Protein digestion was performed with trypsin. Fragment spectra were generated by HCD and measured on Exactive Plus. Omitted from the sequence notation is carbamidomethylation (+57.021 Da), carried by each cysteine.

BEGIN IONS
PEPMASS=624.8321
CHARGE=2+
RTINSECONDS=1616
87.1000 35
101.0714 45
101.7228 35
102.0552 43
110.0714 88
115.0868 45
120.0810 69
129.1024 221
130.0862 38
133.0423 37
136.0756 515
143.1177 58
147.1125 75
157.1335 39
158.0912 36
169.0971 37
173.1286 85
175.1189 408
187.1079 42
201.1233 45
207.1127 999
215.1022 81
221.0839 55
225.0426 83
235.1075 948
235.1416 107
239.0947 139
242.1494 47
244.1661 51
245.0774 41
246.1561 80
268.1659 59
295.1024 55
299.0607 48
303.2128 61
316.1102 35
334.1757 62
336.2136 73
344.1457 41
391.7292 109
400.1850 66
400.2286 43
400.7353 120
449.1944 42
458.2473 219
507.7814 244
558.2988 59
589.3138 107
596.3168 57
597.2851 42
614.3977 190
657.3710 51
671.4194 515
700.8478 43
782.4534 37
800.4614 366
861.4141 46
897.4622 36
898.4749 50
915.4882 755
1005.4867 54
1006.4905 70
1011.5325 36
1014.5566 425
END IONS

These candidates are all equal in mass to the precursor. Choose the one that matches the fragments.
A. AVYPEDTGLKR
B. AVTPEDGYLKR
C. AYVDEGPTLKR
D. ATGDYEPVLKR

Answer: C

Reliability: 0.99
Fragment assignments: 175.1189 y1; 303.2128 y2; 614.3977 y5; 671.4194 y6; 336.2136 y6++; 800.4614 y7; 400.7353 y7++; 915.4882 y8; 458.2473 y8++; 1014.5566 y9; 507.7814 y9++; 589.3138 y10++; 235.1075 b2; 334.1757 b3; 158.0912 y1-NH3; 782.4534 y7-H2O; 391.7292 y7-H2O++; 207.1127 a2; 187.1079 int. VD-CO; 215.1022 int. VD; 245.0774 int. DE; 344.1457 int. VDE; 102.0552 imm. E; 136.0756 imm. Y